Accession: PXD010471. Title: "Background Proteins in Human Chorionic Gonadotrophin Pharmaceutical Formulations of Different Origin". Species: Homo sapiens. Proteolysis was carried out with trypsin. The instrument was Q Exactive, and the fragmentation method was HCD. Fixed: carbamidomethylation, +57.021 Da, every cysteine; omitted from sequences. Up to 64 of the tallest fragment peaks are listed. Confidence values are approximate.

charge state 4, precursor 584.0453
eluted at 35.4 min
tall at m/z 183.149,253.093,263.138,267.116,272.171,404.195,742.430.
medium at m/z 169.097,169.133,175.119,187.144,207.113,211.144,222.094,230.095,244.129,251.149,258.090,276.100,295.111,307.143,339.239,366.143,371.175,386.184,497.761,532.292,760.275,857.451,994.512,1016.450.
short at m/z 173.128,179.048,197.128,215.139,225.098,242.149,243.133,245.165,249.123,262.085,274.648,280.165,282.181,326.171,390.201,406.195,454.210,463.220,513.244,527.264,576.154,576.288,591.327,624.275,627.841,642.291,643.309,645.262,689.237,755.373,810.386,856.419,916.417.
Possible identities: {"MYAPICTLEFLHDPIKPCK": "99%"}
Modifications: only the fixed ones | Elemental formula: C106H165N25O28S3 | Theoretical neutral mass: 2332.1418 Da | Bonds covered: 10 of 18 | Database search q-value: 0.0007 | Protein: Secreted frizzled-related protein 4 (SFRP4, Q6FHJ7) | Position in protein: 80-98 | Species: Homo sapiens | Neutral mass: 2332.152 Da
Peak assignments: a2 at 267.116 | internal API at 282.181 | b2 at 295.111 | y2 at 307.143 | internal DPI at 326.171 | internal PIK at 339.239 | b3 at 366.143 | internal PIC at 371.175 | y3-18 at 386.184 | internal LEF at 390.201 | y3 at 404.195 | y8(2+) at 497.761 | internal FLHD at 513.244 | internal EFLH at 527.264 | y4 at 532.292 | b5 at 576.288 | y10(2+) at 627.841 | y6 at 742.430 | y7 at 857.451 | y8 at 994.512